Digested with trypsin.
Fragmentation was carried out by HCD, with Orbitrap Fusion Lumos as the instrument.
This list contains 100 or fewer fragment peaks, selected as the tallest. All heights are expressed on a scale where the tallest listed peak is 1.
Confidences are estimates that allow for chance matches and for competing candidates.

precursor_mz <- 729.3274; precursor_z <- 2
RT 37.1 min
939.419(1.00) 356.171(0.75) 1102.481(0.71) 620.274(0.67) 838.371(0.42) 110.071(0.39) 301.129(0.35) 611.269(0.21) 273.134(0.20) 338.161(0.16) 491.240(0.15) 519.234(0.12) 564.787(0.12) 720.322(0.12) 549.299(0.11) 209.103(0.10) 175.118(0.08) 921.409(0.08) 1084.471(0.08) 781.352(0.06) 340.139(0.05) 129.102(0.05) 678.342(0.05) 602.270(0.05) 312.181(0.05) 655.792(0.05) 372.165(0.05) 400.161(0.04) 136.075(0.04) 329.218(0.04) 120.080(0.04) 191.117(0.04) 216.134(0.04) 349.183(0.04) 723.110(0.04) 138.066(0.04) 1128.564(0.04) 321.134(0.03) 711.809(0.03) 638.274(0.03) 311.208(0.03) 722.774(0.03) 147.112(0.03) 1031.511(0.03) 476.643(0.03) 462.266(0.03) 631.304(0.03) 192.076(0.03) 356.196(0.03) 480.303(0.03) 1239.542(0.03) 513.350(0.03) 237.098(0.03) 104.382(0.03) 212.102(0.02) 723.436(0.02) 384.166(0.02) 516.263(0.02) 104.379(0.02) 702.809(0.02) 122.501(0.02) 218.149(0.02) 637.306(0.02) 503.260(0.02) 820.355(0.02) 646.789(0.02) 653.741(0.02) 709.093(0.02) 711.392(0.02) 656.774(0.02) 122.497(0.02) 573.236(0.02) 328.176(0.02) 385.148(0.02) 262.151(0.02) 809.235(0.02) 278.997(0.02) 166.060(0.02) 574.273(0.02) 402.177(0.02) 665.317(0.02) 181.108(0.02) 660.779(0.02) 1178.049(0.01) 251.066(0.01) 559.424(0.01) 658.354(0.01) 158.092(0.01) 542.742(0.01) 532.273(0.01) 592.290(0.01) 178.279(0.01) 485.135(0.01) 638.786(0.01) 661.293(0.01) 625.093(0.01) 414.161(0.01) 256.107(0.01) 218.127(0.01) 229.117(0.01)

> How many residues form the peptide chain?
It contains 13 residues.

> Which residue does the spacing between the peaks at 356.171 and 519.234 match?
Peak-to-peak difference 163.063; matches tyrosine (Y), residue mass 163.063.

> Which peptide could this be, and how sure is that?
FAHYTGCQ[Deamidated]SLSSR (prob. 99%)

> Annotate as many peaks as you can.
110.071: imm(H)
120.080: imm(F)
136.075: imm(Y)
158.092: y1-17
175.118: y1
181.108: int AH-28
191.117: a2
209.103: int AH
262.151: y2
273.134: int HY-28
301.129: int HY
328.176: a3
338.161: b3-18
349.183: y3
356.171: b3
372.165: int AHY
384.166: int HYT-18
402.177: int HYT
462.266: y4
491.240: a4
519.234: b4
532.273: y5-17
542.742: y10-18^2
549.299: y5
602.270: b5-18
611.269: y11-18^2
646.789: y12-18^2
655.792: y12^2
678.342: y6
720.322: prec-18^2
781.352: y7
820.355: y8-18
838.371: y8
921.409: y9-18
939.419: y9
1084.471: y10-18
1102.481: y10
1239.542: y11

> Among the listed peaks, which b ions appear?
b3 and b4.

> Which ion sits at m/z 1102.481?
Assignment for m/z 1102.481: y10, i.e. the last 10 residues (YTGCQSLSSR), charge 1+.